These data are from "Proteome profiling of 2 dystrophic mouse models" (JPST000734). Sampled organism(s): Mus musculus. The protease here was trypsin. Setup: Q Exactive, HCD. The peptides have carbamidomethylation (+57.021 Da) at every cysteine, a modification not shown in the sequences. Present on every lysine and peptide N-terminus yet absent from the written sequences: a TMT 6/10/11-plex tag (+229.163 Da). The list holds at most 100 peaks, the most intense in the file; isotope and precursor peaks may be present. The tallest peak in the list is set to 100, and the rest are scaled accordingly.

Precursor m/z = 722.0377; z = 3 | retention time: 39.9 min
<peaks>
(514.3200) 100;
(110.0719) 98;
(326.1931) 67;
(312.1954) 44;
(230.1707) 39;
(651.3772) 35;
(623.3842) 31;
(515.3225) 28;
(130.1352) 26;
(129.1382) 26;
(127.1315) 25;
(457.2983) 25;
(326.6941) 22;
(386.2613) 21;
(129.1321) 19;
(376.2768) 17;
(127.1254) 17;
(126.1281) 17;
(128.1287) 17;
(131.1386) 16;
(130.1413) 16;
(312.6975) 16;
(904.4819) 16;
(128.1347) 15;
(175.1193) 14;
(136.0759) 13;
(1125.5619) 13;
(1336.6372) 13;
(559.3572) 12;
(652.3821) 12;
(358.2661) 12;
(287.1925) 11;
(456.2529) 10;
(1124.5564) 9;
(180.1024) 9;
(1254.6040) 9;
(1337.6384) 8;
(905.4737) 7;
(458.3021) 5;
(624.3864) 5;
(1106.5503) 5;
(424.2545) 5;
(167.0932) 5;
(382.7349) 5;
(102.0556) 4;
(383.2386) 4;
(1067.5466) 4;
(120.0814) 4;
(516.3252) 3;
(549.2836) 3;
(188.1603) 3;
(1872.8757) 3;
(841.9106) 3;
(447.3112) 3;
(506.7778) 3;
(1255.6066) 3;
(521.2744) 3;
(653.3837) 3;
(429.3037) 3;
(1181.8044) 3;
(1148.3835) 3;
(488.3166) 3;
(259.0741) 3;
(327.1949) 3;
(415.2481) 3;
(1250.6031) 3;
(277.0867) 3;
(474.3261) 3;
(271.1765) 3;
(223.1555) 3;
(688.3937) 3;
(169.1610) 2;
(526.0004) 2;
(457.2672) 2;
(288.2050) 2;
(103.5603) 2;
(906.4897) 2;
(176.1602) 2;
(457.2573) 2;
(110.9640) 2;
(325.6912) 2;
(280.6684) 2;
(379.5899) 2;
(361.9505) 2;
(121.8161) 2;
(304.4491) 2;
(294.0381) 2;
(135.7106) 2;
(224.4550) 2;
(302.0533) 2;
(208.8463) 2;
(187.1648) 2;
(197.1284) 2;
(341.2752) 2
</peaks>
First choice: GVAGHIM(ox)EGYSEEASLLR, probability 99%
Modified residues: oxidation on M7
Formula: C90[13C]4H151N24[15N]O31S
Precursor mass error: +3.7 ppm
Backbone bonds with an ion: 15 of 17
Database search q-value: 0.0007
Neutral mass: 2163.091 Da
Residues whose order the peaks leave open: S11-E12, S15-L16
Matched peaks: y1 at 175.1193 | y2 at 288.2050 | y4 at 488.3166 | y5 at 559.3572 | y6 at 688.3937 | y8 at 904.4819 | y9 at 1067.5466 | y10 at 1124.5564 | b1 at 287.1925 | b2 at 386.2613 | b3 at 457.2983 | b4 at 514.3200 | b5 at 651.3772 | b5(2+) at 326.1931 | b6(2+) at 382.7349 | b7(2+) at 456.2529 | b9(2+) at 549.2836 | y2-NH3 at 271.1765 | y10-H2O at 1106.5503 | y12-CH4SO at 1336.6372 | a2 at 358.2661 | a3 at 429.3037 | a5 at 623.3842 | M(ox)E-H2O internal at 259.0741 | M(ox)E internal at 277.0867 | imm E at 102.0556 | imm H at 110.0719 | imm Y at 136.0759 | whole tag at 230.1707 | tag reporter at 126.1281 | tag reporter at 127.1254 | tag reporter at 127.1315 | tag reporter at 128.1287 | tag reporter at 128.1347 | tag reporter at 129.1321 | tag reporter at 129.1382 | tag reporter at 130.1352 | tag reporter at 130.1413 | tag reporter at 131.1386 | b5(2+) iso1 at 326.6941 | b5(2+) iso2 at 327.1949 | b6(2+) iso1 at 383.2386 | b3 iso1 at 458.3021 | b4 iso1 at 515.3225 | b4 iso2 at 516.3252 | a5 iso1 at 624.3864 | b5 iso1 at 652.3821 | b5 iso2 at 653.3837 | y12-CH4SO iso1 at 1337.6384